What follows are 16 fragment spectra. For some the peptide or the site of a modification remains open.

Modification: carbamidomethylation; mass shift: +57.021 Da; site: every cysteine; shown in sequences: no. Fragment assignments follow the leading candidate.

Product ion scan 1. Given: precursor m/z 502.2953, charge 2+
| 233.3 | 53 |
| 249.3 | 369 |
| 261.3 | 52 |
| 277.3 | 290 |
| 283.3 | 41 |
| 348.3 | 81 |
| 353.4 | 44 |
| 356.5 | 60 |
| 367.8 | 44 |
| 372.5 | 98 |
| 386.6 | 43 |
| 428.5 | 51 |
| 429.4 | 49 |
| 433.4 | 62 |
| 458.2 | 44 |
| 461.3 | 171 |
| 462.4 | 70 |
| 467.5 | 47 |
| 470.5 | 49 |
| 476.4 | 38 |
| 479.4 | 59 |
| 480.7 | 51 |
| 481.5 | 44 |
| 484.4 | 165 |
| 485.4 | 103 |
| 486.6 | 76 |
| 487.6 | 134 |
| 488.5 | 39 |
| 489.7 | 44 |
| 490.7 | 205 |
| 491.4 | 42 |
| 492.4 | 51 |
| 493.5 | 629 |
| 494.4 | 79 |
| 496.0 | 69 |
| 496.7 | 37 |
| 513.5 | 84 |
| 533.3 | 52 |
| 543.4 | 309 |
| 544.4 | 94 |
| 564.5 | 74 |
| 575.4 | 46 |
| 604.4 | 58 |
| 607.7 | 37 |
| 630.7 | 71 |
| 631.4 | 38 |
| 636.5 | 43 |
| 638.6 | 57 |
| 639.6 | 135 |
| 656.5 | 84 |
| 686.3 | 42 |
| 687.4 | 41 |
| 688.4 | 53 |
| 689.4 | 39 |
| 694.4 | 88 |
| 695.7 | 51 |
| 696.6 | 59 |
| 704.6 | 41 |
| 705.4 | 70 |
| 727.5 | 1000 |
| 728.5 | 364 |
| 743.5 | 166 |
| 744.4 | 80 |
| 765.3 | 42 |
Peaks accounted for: 249.3: a2 | 277.3: b2 | 348.3: b3 | 461.3: b4 | 462.4: b4 iso1 | 493.5: precursor-H2O²⁺ | 543.4: y5 | 544.4: y5 iso1 | 656.5: y6 | 727.5: y7 | 728.5: y7 iso1
Sequence: YIAIPGEIK
Confidence in the match: 40%
Neutral mass: 1002.576 Da

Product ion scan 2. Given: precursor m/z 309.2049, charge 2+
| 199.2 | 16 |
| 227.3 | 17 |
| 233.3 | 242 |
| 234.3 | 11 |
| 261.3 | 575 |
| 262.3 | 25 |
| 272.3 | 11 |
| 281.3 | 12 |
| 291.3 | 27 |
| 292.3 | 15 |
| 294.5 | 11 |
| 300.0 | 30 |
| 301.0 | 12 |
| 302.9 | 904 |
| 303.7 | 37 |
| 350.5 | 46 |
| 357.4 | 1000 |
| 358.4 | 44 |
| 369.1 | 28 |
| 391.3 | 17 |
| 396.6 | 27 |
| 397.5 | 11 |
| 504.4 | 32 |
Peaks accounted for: no assignments
Sequence: none found
Neutral mass: 616.395 Da

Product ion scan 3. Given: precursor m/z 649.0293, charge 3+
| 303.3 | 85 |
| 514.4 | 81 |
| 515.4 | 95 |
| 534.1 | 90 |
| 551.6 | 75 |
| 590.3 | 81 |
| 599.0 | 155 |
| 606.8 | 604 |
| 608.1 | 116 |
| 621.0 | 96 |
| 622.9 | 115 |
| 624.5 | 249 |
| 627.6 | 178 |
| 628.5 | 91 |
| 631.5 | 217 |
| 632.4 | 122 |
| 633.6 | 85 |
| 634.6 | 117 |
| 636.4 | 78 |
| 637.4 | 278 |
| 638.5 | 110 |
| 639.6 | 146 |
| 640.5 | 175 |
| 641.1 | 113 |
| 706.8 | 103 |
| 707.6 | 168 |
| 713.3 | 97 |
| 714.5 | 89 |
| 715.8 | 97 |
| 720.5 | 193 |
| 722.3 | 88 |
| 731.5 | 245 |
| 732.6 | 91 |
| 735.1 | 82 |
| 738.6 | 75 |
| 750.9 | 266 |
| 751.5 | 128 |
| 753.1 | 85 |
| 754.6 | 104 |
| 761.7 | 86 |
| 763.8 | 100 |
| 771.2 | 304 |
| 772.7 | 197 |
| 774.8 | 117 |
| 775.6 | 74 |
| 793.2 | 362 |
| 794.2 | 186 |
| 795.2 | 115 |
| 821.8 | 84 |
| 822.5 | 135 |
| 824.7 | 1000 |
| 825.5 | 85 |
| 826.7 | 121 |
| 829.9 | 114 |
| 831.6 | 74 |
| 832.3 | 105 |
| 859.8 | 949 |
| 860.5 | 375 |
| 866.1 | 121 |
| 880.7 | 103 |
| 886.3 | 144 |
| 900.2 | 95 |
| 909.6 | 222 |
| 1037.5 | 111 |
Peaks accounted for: no assignments
Sequence: no reliable match
Neutral mass: 1944.066 Da

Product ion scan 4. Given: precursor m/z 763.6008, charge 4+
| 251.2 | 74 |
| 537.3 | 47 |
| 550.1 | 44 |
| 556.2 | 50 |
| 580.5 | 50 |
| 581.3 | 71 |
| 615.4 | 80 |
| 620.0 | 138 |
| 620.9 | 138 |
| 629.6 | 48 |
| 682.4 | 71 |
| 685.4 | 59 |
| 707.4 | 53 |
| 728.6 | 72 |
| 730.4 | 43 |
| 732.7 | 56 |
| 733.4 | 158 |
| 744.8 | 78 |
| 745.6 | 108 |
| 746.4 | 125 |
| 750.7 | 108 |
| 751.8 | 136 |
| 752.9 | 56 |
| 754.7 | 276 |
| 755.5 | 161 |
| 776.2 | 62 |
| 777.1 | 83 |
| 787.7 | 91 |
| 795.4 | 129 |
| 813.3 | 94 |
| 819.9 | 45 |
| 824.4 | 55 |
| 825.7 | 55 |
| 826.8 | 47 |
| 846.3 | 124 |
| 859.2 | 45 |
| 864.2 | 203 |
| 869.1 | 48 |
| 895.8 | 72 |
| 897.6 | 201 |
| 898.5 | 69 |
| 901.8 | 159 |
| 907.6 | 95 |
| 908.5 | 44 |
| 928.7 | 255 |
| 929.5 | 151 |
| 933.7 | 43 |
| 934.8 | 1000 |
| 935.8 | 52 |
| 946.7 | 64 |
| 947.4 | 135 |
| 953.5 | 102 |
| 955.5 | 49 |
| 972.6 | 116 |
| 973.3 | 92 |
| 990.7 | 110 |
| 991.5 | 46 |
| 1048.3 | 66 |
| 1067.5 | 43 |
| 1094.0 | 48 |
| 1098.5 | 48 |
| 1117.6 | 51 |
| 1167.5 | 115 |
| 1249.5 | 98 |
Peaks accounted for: no assignments
Sequence: no peptide assigned
Neutral mass: 3050.374 Da

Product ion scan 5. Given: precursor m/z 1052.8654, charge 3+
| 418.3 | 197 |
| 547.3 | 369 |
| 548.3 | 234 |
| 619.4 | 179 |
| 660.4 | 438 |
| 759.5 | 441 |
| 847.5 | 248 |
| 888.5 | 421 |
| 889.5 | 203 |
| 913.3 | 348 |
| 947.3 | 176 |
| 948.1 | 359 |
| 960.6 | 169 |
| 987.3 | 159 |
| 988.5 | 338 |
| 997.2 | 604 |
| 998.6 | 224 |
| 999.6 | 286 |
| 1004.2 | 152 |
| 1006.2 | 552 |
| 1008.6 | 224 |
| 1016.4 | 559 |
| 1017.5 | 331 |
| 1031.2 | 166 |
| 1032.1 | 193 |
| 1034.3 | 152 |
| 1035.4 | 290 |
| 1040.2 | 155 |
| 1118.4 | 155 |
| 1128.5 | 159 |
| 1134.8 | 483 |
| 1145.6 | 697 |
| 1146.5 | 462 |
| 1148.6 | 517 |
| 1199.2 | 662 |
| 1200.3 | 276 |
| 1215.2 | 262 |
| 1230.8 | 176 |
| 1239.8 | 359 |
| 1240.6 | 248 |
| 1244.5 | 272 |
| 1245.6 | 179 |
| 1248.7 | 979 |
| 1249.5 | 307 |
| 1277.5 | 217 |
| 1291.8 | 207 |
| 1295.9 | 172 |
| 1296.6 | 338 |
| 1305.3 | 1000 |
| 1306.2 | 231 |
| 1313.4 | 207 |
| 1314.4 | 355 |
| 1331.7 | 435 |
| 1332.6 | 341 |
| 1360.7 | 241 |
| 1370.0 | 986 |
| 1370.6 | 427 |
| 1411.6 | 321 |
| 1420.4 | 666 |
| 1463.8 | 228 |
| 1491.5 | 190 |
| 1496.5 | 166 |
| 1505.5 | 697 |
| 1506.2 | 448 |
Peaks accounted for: no assignments
Sequence: not identified
Neutral mass: 3155.574 Da

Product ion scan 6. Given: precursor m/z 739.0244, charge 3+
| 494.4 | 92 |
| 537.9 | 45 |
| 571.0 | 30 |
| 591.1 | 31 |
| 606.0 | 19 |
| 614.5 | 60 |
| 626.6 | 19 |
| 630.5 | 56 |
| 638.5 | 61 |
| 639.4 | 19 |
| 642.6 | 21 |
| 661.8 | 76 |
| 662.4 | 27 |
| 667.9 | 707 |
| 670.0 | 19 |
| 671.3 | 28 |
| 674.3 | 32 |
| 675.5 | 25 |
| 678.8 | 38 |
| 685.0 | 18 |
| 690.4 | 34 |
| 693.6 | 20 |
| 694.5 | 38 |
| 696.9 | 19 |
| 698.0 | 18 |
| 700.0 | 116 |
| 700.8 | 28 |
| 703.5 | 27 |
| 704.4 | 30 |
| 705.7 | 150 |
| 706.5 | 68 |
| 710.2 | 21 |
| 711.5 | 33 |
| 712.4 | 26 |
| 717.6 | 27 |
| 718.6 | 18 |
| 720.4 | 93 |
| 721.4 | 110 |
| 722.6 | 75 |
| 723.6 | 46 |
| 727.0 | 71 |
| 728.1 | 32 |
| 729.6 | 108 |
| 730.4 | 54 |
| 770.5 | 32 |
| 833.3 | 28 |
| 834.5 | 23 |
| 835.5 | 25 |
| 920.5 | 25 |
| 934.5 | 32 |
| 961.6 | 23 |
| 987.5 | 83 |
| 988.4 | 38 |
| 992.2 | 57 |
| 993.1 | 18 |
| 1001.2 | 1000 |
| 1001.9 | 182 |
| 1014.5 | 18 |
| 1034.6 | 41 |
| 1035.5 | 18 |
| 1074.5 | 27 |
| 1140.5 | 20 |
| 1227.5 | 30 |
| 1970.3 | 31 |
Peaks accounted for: no assignments
Sequence: no reliable match
Neutral mass: 2214.051 Da

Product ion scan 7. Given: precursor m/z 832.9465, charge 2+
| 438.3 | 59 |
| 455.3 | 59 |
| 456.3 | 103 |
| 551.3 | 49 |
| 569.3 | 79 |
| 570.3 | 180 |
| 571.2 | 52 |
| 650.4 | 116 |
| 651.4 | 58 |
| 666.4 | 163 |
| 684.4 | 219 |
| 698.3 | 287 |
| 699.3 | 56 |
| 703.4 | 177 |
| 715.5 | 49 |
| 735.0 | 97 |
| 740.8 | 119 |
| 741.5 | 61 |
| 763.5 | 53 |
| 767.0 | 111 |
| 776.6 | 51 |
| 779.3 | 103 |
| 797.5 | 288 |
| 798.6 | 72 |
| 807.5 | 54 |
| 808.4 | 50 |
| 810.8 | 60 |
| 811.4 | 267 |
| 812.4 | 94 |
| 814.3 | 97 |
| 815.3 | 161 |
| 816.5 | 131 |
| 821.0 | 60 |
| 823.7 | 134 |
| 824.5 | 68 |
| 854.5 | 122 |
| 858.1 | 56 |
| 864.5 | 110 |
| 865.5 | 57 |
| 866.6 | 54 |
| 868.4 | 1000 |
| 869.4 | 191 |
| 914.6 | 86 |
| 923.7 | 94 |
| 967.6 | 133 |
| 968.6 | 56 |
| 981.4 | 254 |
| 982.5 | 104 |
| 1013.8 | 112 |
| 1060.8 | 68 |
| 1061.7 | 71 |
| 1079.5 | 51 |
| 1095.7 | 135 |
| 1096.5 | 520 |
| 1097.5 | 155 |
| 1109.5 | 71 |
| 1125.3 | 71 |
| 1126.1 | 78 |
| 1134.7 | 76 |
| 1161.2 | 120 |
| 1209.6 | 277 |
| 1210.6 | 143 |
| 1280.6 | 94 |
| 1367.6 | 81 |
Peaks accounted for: no assignments
Sequence: not identified
Neutral mass: 1663.878 Da

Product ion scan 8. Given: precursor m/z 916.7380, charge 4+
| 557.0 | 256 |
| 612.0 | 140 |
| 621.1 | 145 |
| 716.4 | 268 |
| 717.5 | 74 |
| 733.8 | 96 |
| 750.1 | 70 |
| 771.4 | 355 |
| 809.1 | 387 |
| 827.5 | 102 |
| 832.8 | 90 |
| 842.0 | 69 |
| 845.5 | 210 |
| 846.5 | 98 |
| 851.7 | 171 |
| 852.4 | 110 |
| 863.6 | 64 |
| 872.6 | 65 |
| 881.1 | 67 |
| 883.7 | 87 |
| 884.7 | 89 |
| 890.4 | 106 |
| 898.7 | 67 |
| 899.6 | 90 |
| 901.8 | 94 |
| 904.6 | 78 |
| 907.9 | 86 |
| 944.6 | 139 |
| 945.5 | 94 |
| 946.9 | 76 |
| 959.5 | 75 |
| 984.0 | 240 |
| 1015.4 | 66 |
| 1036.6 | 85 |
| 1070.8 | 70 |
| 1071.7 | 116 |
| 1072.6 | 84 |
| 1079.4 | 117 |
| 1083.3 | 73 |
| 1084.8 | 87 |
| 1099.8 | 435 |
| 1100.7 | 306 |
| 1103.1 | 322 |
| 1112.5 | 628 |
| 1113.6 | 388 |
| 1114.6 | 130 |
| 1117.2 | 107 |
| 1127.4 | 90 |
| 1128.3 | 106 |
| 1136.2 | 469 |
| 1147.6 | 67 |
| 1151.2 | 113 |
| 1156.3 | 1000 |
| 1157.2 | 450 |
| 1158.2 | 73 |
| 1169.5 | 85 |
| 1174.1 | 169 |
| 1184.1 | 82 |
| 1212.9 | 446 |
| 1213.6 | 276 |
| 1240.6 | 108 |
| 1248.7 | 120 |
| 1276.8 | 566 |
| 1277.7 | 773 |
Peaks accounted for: no assignments
Sequence: unknown
Neutral mass: 3662.923 Da

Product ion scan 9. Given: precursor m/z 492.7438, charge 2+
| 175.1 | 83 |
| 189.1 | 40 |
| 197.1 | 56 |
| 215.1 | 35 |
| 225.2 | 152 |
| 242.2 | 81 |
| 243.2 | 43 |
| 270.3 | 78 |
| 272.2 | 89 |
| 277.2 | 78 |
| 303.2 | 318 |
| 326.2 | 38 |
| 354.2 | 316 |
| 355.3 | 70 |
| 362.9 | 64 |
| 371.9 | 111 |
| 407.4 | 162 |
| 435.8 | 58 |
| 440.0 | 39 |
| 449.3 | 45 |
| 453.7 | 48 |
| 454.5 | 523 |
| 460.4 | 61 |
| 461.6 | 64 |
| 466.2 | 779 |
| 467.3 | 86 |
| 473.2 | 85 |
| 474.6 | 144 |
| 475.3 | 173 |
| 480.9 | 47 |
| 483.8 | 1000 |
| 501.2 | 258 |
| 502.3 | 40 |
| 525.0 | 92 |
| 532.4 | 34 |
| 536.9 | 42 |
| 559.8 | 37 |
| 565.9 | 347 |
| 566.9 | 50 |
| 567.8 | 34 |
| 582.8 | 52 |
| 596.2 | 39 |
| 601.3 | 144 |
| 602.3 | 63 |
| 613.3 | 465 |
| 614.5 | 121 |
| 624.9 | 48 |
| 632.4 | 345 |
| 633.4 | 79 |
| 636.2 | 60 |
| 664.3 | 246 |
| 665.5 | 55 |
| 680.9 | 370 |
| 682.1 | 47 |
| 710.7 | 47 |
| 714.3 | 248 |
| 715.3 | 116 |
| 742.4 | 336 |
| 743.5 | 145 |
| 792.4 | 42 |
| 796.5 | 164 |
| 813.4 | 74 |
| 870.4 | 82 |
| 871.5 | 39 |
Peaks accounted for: no assignments
Sequence: not identified
Neutral mass: 983.473 Da

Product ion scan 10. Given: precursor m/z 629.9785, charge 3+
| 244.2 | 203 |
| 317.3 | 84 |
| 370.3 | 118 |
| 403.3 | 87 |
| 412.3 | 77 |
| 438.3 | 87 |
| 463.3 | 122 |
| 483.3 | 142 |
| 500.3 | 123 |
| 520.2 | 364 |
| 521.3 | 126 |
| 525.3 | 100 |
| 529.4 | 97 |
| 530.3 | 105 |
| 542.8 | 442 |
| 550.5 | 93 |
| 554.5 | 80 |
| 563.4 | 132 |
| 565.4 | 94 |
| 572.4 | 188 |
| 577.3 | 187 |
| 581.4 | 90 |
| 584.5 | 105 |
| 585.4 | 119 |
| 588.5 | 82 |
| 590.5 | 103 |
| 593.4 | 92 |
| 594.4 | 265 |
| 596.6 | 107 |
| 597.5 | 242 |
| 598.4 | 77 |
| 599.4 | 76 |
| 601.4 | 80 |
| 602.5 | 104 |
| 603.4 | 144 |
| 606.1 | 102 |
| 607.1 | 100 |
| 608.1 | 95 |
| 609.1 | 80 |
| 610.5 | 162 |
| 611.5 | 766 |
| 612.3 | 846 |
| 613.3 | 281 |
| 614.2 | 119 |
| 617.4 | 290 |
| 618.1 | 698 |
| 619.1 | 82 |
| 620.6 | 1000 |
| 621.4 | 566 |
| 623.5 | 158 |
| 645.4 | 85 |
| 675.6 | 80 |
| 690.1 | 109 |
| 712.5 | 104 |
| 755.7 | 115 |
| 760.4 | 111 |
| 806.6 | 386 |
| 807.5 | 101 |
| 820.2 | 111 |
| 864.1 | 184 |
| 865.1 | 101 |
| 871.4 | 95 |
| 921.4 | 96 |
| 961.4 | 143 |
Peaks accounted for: no assignments
Sequence: no confident match
Neutral mass: 1886.914 Da

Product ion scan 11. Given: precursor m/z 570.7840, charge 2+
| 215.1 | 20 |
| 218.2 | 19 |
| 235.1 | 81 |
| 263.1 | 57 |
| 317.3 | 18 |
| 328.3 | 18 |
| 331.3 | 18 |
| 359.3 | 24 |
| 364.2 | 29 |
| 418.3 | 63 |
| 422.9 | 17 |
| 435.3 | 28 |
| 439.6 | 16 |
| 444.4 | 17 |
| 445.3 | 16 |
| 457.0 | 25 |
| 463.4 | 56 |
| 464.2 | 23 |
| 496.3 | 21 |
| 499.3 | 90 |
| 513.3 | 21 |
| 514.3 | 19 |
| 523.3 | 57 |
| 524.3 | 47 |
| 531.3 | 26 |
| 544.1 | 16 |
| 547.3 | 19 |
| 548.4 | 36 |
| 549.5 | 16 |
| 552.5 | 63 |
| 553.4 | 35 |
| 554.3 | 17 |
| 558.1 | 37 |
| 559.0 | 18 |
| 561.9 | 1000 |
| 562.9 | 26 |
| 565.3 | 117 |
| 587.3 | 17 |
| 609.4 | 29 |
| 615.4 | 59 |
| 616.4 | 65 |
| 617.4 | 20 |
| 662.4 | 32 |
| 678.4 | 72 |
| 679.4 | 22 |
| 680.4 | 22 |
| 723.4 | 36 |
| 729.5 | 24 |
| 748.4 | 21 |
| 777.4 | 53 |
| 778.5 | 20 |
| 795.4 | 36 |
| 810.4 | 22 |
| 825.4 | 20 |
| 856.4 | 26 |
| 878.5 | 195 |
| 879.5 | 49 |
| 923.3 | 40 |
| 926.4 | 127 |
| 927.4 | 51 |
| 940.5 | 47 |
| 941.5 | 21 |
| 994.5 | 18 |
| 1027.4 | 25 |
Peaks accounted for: 235.1: a2 | 263.1: b2 | 364.2: b3 | 561.9: precursor-H2O²⁺ | 662.4: y6 | 777.4: y7 | 778.5: y7 iso1 | 810.4: b7 | 878.5: y8 | 879.5: y8 iso1 | 923.3: b8
Sequence: DFTDSMLIAK
Confidence in the match: 90%
PTMs: none
Explained intensity: 47%
Neutral mass: 1139.553 Da

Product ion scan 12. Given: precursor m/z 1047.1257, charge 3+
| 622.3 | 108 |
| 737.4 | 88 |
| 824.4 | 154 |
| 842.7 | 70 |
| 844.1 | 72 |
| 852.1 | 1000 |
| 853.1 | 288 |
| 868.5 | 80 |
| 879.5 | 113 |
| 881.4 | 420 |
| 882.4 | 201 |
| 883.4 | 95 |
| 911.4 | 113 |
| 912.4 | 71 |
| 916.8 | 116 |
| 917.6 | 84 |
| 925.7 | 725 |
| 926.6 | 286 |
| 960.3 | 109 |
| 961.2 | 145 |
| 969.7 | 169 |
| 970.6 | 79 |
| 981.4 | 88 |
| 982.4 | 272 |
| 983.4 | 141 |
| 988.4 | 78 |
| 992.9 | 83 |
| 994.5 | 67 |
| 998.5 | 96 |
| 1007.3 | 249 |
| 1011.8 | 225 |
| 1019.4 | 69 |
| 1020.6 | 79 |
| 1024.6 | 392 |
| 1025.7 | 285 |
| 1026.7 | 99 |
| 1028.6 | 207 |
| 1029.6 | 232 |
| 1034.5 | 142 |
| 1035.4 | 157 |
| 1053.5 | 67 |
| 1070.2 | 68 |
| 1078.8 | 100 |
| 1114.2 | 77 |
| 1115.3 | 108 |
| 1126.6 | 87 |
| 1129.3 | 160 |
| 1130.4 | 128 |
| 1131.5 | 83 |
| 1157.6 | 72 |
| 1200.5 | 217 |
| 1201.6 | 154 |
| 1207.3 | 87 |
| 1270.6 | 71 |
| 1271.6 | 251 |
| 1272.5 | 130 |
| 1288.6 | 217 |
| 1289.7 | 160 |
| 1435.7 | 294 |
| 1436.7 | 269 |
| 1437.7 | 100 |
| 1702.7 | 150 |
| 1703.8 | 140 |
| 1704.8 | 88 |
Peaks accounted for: 852.1: y15-H2O²⁺ | 881.4: y8 | 882.4: y8 iso1 | 925.7: y16²⁺ | 1019.4: y18²⁺ | 1028.6: y9 | 1157.6: y10 | 1270.6: y11-H2O | 1271.6: y11-NH3 | 1272.5: y11-NH3 iso1 | 1288.6: y11 | 1289.7: y11 iso1
Sequence: RKAFLHWYTSEGMDEMEFSEADSNMK
Confidence in the match: 60%
Neutral mass: 3138.355 Da

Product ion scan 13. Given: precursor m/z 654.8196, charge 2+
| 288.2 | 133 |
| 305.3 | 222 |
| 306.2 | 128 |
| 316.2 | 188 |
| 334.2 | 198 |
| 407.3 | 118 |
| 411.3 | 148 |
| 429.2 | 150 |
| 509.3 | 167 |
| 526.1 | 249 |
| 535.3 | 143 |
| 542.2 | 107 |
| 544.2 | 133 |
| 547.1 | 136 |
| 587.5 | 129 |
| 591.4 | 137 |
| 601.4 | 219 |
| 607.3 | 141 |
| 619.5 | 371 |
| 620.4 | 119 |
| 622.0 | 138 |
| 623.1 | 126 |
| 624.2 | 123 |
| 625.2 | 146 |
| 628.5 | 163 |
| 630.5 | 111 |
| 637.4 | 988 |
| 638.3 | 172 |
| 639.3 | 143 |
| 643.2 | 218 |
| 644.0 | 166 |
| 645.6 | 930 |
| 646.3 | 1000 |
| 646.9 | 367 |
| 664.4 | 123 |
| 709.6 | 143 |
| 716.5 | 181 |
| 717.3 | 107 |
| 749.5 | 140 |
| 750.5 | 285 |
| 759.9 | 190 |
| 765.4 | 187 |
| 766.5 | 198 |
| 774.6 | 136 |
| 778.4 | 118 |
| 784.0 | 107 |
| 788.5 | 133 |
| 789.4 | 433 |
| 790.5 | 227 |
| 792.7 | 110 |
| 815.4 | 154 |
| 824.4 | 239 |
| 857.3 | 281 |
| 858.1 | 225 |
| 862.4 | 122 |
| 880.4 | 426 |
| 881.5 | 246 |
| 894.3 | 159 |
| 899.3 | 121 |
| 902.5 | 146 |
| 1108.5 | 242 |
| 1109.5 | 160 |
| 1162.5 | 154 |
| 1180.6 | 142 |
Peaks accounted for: no assignments
Sequence: no peptide assigned
Neutral mass: 1307.625 Da

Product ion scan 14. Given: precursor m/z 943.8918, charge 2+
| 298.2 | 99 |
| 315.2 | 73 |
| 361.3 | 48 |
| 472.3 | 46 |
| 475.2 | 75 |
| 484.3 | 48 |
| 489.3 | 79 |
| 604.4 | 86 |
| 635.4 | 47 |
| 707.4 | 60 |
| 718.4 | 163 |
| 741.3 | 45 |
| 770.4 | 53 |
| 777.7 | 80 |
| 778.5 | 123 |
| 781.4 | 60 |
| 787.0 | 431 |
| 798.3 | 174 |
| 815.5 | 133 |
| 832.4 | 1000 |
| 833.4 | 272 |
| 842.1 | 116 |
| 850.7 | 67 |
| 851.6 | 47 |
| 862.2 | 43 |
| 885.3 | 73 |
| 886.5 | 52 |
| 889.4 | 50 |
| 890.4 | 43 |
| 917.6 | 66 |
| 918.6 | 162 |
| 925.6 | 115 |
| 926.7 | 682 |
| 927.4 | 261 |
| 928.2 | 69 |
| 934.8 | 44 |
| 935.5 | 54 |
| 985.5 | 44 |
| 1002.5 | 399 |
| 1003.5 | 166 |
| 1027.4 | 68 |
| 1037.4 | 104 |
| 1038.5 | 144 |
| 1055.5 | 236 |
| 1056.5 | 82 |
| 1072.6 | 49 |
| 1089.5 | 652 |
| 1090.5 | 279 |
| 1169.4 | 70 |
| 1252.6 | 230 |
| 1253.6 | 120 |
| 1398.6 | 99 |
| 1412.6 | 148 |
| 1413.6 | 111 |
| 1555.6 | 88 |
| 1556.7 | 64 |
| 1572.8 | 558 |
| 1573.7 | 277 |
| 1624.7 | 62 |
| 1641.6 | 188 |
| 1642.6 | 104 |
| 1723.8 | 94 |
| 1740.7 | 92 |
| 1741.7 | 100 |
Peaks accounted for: no assignments
Sequence: not identified
Neutral mass: 1885.769 Da

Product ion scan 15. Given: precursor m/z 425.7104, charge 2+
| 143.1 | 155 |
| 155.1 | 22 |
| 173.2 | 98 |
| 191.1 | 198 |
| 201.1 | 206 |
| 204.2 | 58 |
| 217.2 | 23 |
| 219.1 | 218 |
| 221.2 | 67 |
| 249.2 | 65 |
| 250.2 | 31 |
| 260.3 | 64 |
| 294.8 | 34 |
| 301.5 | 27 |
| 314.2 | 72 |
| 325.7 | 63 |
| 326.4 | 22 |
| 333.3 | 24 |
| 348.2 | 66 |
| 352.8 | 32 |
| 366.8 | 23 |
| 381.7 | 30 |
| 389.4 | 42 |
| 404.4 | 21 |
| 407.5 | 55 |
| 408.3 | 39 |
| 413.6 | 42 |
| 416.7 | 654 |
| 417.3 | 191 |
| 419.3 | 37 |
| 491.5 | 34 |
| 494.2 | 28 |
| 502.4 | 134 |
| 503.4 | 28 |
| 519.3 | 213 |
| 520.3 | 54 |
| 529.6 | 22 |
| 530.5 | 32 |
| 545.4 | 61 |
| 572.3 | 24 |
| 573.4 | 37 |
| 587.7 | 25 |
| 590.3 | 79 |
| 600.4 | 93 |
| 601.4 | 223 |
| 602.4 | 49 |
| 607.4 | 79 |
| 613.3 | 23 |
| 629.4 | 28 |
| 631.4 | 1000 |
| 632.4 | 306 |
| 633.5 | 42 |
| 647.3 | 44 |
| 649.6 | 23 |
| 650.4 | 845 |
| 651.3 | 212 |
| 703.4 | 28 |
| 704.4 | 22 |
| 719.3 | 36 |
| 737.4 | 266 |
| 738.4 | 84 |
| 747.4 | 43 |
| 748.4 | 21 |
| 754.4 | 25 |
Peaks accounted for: 173.2: a2 | 201.1: b2 | 204.2: y2 | 314.2: b3-H2O | 333.3: y3 | 416.7: precursor-H2O²⁺ | 502.4: y4-NH3 | 503.4: y4-NH3 iso1 | 519.3: y4 | 520.3: y4 iso1 | 629.4: b5-H2O | 647.3: b5 | 650.4: y5 | 651.3: y5 iso1 | 719.3: y6-H2O | 737.4: y6 | 738.4: y6 iso1
Sequence: LSMWEGK
Confidence in the match: 95%
PTMs: none
Explained intensity: 44%
Neutral mass: 849.406 Da

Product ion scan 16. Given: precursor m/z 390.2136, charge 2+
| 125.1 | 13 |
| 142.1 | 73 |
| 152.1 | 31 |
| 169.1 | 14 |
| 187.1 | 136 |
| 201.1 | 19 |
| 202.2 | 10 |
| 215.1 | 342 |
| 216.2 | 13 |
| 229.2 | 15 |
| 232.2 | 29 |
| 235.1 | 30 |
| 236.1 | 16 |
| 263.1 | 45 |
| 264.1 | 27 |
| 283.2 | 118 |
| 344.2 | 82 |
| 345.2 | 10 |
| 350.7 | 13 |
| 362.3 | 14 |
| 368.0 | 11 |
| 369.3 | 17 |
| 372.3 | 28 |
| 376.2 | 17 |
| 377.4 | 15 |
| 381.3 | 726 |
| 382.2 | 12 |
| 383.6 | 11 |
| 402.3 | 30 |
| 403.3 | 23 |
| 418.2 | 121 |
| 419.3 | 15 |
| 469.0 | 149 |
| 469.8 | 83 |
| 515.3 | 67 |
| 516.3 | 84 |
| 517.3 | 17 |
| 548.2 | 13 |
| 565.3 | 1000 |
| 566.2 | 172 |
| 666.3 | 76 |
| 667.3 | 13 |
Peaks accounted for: no assignments
Sequence: no peptide assigned
Neutral mass: 778.413 Da

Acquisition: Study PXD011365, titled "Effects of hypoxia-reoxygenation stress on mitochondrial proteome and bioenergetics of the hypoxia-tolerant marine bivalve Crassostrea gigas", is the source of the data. The sample originates from Magallana gigas. The sample: material: gill mitochondria; extract: phosphoprotein-enriched mitochondrial proteins. Enzymatic digestion was performed using trypsin. Low-resolution MS/MS; allow 0.5 m/z on fragment masses.